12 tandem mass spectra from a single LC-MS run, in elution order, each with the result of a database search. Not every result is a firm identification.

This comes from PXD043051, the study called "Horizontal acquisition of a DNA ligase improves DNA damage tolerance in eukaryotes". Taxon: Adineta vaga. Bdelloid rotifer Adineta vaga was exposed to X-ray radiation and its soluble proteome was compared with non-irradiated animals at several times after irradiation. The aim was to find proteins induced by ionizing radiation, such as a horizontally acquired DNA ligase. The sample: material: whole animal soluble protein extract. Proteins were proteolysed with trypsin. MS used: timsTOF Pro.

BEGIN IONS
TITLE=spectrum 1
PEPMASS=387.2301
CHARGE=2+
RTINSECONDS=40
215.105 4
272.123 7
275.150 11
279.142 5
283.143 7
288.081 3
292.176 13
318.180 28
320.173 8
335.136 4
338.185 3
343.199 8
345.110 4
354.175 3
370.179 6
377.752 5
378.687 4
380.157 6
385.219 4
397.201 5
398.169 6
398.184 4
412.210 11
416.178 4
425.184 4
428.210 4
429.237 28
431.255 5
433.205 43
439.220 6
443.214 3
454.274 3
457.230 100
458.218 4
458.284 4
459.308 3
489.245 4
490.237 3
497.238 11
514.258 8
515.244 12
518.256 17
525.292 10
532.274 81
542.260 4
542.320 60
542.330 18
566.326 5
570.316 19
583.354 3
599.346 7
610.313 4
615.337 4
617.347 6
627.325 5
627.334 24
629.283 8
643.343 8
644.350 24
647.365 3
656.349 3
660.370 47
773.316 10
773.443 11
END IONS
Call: LKVDGNK
Estimated confidence: 90%
Mods: none
Matched intensity: 31%
Residues the ladder does not order: G5-K7
Labelled peaks:
y3	318.180
y4	433.205
y5	532.274
y6	660.370
y4-NH3	416.178
y5-H2O	514.258
y5-NH3	515.244
y6-NH3	643.343
internal-VDG	272.123
internal-KVD	343.199

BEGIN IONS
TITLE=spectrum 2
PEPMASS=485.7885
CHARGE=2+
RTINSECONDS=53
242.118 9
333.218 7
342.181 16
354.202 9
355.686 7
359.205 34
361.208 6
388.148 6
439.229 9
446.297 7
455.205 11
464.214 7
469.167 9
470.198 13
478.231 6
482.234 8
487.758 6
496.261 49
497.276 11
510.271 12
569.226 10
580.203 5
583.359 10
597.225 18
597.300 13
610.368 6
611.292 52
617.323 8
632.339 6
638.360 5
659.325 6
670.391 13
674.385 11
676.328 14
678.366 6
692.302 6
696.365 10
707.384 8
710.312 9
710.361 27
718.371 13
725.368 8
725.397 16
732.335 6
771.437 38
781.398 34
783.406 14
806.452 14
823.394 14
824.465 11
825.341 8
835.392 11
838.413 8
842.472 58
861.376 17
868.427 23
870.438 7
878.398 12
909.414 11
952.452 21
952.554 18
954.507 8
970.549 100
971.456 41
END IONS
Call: KATSHLSVK
Estimated confidence: 99%
Mods: none
Matched intensity: 19%
Residues the ladder does not order: none
Labelled peaks:
y3	333.218
y4	446.297
y5	583.359
y6	670.391
y7	771.437
y8	842.472
b6	638.360
b7	725.397
b8	824.465
b7-H2O	707.384
b8-H2O	806.452
a6	610.368

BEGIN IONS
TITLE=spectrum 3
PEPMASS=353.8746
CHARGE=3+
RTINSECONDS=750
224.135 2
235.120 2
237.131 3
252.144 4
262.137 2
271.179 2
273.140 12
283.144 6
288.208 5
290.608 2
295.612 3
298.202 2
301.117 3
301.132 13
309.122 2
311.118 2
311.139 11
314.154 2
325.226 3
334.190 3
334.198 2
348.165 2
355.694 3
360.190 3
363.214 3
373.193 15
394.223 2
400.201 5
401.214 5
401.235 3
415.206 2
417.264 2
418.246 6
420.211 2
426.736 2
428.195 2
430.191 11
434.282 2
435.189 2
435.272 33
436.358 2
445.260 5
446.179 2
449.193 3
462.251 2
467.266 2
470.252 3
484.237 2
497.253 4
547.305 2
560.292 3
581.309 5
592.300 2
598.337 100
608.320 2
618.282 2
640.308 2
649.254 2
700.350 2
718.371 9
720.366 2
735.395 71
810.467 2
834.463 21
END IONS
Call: KPVHYFIR
Estimated confidence: 95%
Mods: none
Matched intensity: 70%
Residues the ladder does not order: K1-P2, I7-R8
Labelled peaks:
y2	288.208
y3	435.272
y4	598.337
y5	735.395
y6	834.463
b3	325.226
y2-NH3	271.179
y3-H2O	417.264
y3-NH3	418.246
y4-NH3	581.309
y5-NH3	718.371
b4-NH3	445.260
b5-NH3	608.320
internal-YF-CO	283.144
internal-HY	301.132
internal-YF	311.139
internal-PVH	334.190
internal-VHY	400.201
internal-PVHY	497.253

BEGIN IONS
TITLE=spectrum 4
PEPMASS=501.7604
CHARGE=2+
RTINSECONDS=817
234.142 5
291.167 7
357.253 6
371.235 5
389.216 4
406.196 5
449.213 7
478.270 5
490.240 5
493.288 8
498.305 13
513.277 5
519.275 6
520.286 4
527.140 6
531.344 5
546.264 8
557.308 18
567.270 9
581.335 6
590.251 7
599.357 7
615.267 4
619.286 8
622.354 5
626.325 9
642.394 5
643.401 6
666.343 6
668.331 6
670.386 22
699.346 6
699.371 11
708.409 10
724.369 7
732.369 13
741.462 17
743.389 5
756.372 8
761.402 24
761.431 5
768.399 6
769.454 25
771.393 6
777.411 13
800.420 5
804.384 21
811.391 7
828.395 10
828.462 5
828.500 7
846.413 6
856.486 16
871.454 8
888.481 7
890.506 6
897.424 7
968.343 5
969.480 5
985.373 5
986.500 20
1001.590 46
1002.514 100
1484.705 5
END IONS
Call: NRLEWER
Estimated confidence: 85%
Mods: none
Matched intensity: 25%
Residues the ladder does not order: none
Labelled peaks:
y3	490.240
y4	619.286
y5	732.369
y6	888.481
b4	513.277
b5	699.346
b6	828.395
y6-NH3	871.454
b6-NH3++	406.196
prec	1002.514

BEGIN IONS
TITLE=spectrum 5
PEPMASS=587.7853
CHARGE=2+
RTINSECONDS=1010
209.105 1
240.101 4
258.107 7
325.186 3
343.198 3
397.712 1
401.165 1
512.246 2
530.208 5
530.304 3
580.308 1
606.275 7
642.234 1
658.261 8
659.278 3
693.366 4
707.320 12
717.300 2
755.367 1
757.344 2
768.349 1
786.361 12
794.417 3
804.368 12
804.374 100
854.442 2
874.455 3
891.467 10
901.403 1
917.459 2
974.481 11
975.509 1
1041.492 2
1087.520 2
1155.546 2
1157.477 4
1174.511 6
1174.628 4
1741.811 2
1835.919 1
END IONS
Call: EAGLPTSDEQK
Estimated confidence: 95%
Mods: none
Matched intensity: 64%
Residues the ladder does not order: E1-A2, S7-K11
Labelled peaks:
y5	606.275
y6	707.320
y7	804.374
y8	917.459
y9	974.481
b3	258.107
y7-H2O	786.361
b3-H2O	240.101
internal-PTSD	401.165
internal-PTSDE	530.208

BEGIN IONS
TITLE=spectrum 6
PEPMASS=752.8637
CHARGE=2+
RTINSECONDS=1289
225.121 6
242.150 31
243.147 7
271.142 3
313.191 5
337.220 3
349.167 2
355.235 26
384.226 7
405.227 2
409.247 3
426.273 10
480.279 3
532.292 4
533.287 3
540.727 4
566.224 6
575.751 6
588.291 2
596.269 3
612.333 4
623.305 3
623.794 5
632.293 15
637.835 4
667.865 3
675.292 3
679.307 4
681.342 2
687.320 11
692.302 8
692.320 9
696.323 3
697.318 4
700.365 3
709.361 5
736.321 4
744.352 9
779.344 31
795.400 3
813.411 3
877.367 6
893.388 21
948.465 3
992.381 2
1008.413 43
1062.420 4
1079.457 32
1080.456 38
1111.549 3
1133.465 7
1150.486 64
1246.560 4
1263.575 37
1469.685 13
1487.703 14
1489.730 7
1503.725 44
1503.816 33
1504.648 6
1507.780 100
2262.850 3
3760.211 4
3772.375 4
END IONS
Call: LQVAAENSC[+57.0215]QTQR
Estimated confidence: 90%
Mods: carbamidomethylation on C9
Matched intensity: 26%
Residues the ladder does not order: V3-E6, Q10-R13
Labelled peaks:
y4	532.292
y5	692.320
y6	779.344
y7	893.388
y11	1263.575
y11++	632.293
y12++	696.323
b2	242.150
b6	612.333
b8	813.411
y5-NH3	675.292
y11-NH3	1246.560
y12-H2O++	687.320
b2-NH3	225.121
b7-NH3	709.361
b8-H2O	795.400
prec-NH3++	744.352

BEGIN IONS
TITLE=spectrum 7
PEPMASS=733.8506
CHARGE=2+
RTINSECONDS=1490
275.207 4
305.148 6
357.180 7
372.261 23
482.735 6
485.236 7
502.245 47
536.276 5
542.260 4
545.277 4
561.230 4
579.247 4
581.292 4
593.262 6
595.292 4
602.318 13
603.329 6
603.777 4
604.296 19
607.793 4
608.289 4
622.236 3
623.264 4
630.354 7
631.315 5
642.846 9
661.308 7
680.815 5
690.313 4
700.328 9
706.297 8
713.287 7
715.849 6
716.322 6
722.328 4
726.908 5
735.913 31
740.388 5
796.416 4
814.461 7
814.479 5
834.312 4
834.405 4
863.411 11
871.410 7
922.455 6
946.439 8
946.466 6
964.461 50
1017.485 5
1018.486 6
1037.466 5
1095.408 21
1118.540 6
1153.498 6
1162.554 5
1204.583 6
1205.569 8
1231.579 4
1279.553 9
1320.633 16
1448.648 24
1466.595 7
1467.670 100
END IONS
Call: KLSC[+57.0215]AATMTPTSAQ
Estimated confidence: 60%
Labelled peaks:
y3	305.148
y6	604.296
b6	631.315
b8	863.411
b9	964.461
b9++	482.735
b11	1162.554
b13	1320.633
y5-H2O	485.236
b9-H2O	946.439
b12-H2O	1231.579
a6	603.329
internal-PTSA	357.180

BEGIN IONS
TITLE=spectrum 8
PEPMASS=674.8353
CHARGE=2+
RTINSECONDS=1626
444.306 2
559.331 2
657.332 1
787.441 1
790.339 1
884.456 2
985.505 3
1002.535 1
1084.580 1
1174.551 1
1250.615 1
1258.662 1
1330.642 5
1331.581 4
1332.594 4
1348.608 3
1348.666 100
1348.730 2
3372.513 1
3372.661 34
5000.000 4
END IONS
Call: SC[+57.0215]VTNLDDIRR
Estimated confidence: 90%
Mods: carbamidomethylation on C2
Matched intensity: 66%
Residues the ladder does not order: S1-V3, T4-N5, L6-D7, I9-R10
Labelled peaks:
y3	444.306
y4	559.331
y6	787.441
y8	1002.535
b7	790.339
b10	1174.551
y5-NH3	657.332
y7-NH3	884.456
y8-NH3	985.505
y9-NH3	1084.580
prec	1348.666

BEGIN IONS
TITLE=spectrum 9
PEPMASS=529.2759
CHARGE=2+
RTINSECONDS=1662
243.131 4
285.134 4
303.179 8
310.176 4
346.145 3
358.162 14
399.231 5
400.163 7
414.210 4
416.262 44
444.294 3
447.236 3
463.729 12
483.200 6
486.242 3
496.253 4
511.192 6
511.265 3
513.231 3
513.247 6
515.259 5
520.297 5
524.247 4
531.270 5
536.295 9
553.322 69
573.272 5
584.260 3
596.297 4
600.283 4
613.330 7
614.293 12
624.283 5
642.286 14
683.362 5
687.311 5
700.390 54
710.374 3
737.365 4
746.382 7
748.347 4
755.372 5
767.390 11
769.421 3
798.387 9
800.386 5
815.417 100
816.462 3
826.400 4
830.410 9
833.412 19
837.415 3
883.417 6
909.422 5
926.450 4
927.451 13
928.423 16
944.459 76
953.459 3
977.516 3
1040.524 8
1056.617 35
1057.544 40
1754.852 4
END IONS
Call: LEDFHLQR
Estimated confidence: 98%
Mods: none
Matched intensity: 67%
Residues the ladder does not order: Q7-R8
Labelled peaks:
y2	303.179
y3	416.262
y4	553.322
y5	700.390
y6	815.417
y7	944.459
b2	243.131
b3	358.162
b5	642.286
b6	755.372
y3-NH3	399.231
y4-NH3	536.295
y5-NH3	683.362
y6-NH3	798.387
y7-H2O	926.450
y7-H2O++	463.729
b5-H2O	624.283
b6-H2O	737.365
a5	614.293
prec	1057.544
internal-FH	285.134
internal-DFH	400.163
internal-DFHL	513.247

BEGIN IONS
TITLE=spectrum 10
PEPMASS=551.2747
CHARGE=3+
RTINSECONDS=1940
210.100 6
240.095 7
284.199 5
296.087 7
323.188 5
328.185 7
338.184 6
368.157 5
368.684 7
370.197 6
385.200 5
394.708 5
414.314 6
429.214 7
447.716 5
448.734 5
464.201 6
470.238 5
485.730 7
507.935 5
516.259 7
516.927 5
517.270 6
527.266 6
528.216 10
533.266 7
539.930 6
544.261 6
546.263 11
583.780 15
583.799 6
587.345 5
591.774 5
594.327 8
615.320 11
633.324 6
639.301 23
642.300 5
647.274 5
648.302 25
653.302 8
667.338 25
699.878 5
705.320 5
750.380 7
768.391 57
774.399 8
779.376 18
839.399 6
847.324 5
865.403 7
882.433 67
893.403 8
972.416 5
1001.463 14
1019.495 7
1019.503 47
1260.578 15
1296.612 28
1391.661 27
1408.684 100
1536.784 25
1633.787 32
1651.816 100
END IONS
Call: DKIEFHNTDTIYR
Estimated confidence: 99%
Mods: none
Matched intensity: 60%
Residues the ladder does not order: D9-I11, Y12-R13
Labelled peaks:
y2	338.184
y5	667.338
y6	768.391
y7	882.433
y8	1019.495
y9++	583.780
y10++	648.302
y11	1408.684
y12	1536.784
b5	633.324
y6-H2O	750.380
y7-NH3	865.403
y8-H2O	1001.463
y10-H2O++	639.301
y11-NH3	1391.661
b5-H2O	615.320
b11-H2O	1296.612
prec	1651.816

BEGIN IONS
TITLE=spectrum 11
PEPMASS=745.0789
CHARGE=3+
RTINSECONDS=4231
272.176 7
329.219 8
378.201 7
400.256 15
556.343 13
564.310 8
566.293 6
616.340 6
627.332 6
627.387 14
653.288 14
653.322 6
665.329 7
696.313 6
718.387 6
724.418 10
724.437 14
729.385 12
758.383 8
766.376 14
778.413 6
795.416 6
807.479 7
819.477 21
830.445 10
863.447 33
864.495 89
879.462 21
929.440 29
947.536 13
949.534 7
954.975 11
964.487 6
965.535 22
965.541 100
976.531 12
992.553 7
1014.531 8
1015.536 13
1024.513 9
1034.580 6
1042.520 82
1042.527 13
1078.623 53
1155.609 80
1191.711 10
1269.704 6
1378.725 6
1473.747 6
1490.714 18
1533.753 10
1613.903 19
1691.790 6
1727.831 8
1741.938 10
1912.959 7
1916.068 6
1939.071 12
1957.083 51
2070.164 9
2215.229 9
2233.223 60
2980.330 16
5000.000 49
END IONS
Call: IIDSLRADGVDLTKMLM[+15.9949]LGR
Estimated confidence: 30%
Not ruled out: IIDSLRADGVDLTKM[+15.9949]LMLGR [30%]
Labelled peaks (first sequence):
y7	864.495
y8	965.535
y9	1078.623
b11	1155.609
b16	1741.938
y8-H2O	947.536
b18-H2O++	992.553
prec	2233.223

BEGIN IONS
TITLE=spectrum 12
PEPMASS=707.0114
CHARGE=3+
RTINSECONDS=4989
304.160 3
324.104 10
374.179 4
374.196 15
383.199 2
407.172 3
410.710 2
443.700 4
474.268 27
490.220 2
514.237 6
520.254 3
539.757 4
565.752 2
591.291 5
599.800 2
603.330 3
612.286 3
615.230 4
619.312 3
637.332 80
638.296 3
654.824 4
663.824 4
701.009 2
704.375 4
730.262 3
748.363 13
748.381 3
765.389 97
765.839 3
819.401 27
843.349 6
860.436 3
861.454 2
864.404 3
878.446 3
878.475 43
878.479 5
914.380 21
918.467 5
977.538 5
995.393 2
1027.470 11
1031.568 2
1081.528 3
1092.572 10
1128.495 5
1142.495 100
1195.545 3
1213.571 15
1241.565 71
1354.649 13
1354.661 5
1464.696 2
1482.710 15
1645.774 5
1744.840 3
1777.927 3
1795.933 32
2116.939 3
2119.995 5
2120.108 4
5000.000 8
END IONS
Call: [+42.0106]-M[+15.9949]SHPFLDAGLGGLAGYEIGR
Estimated confidence: 75%
Labelled peaks:
y4	474.268
y5	637.332
y7	765.389
y7++	383.199
y8	878.475
b12	1241.565
b13	1354.649
b15	1482.710
b16	1645.774
y7-NH3	748.363
y7-H2O++	374.196
y8-NH3	861.454
y9-NH3	918.467
b12-H2O++	612.286
b15-H2O	1464.696
a12	1213.571
prec-H2O+++	701.009